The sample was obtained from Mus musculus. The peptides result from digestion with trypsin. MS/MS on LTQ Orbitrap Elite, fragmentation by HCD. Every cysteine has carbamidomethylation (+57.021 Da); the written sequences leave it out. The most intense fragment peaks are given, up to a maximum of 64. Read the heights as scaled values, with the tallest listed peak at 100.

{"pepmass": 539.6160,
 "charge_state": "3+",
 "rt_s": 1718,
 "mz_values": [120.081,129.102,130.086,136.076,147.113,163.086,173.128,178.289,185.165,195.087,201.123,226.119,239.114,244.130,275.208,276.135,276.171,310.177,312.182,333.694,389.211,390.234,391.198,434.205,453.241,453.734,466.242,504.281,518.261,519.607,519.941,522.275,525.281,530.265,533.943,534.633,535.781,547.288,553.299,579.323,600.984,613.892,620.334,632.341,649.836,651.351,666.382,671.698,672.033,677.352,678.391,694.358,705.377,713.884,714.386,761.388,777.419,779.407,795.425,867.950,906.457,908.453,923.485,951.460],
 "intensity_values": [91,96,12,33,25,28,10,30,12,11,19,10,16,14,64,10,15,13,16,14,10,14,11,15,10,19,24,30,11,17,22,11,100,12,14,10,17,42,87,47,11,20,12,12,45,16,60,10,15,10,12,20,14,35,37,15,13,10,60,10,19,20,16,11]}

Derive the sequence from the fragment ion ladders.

Neutral mass 1615.826 Da (precursor m/z 539.6160, 3+).

Take water plus a proton (19.018) as the start and read the y series from the C-terminus:
y1 147.113: +128.095 = K
y2 275.208: +128.095 = K
y3 390.234: +115.026 = D
y4 553.299: +163.065 = Y
y5 666.382: +113.083 = L/I
y6 795.425: +129.043 = E
y7 923.485: +128.060 = Q
Subtracting the last y ion from MH+: 693.35 = a stretch of undetermined residues

In the b series, reading runs from the N-terminus and begins at a proton (1.007):
b ion 434.205: +433.198 = a stretch of undetermined residues
b ion 547.288: +113.083 = L/I
b ion 694.358: +147.070 = F
b ion 951.460: +257.102 = possibly A + W, or C(+57.02) + P, or E + Q

Combined: (433.198 Da)LFQELYDKK. These steps give only the mass of each gap. L = Leu or Ile.

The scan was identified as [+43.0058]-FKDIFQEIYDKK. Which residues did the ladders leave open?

The gap of 433.198 is [+43.0058]-FKD, calculated 433.196.
The peptide's calculated mass is 1615.825 Da.

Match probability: 85%
Ion assignments: 120.08 -> imm. F; 129.10 -> y1-H2O; 130.09 -> y1-NH3; 136.08 -> imm. Y; 147.11 -> y1; 163.09 -> a1; 244.13 -> internal KD; 275.21 -> y2; 276.14 -> internal FQ; 333.69 -> y5^2; 389.21 -> y6-H2O^2; 390.23 -> y3; 434.21 -> b3; 453.24 -> y7-H2O^2; 453.73 -> y7-NH3^2; 504.28 -> internal KDIF; 518.26 -> internal IFQE; 530.27 -> b4-NH3; 533.94 -> precursor-NH3^3; 535.78 -> y8^2; 547.29 -> b4; 553.30 -> y4; 649.84 -> y10^2; 666.38 -> y5; 694.36 -> b5; 705.38 -> y11-NH3^2; 713.88 -> y11^2; 714.39 -> y11^2+i; 777.42 -> y6-H2O; 795.43 -> y6; 906.46 -> y7-NH3; 923.49 -> y7; 951.46 -> b7